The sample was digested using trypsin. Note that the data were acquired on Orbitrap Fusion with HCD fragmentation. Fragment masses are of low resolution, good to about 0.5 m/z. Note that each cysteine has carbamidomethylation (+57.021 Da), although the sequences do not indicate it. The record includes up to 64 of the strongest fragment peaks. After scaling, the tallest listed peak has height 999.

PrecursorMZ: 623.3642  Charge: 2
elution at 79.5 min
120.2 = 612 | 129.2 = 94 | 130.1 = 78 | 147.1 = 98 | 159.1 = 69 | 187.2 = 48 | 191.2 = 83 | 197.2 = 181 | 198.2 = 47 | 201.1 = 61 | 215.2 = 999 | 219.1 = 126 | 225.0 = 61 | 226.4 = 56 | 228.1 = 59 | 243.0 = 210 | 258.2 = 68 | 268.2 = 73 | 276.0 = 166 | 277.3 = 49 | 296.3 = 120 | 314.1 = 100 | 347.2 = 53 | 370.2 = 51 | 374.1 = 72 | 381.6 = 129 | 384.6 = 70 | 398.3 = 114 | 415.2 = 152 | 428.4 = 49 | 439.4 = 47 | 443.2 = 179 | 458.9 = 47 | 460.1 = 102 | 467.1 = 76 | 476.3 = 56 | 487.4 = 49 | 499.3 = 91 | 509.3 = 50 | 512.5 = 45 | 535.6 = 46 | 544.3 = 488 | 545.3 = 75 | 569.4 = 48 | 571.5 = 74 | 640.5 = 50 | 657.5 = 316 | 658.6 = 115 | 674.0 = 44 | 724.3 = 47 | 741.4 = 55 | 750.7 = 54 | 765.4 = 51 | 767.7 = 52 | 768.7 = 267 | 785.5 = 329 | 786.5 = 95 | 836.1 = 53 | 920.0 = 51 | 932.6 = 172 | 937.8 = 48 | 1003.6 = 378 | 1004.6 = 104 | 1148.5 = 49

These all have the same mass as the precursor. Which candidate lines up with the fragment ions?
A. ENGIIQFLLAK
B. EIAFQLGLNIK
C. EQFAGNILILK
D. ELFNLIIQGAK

The answer is B. Looking at matched b and y ions, we get 2 for A, 11 for B, 3 for C and 5 for D.

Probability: 99%
Assignments: 120.2 (imm F) | 129.2 (y1-H2O) | 147.1 (y1) | 215.2 (a2) | 225.0 (b2-H2O) | 243.0 (b2) | 296.3 (b3-H2O) | 314.1 (b3) | 443.2 (b4-H2O) | 487.4 (y4) | 544.3 (y5) | 545.3 (y5 iso1) | 657.5 (y6) | 658.6 (y6 iso1) | 741.4 (b7-H2O) | 785.5 (y7) | 786.5 (y7 iso1) | 932.6 (y8) | 1003.6 (y9) | 1004.6 (y9 iso1)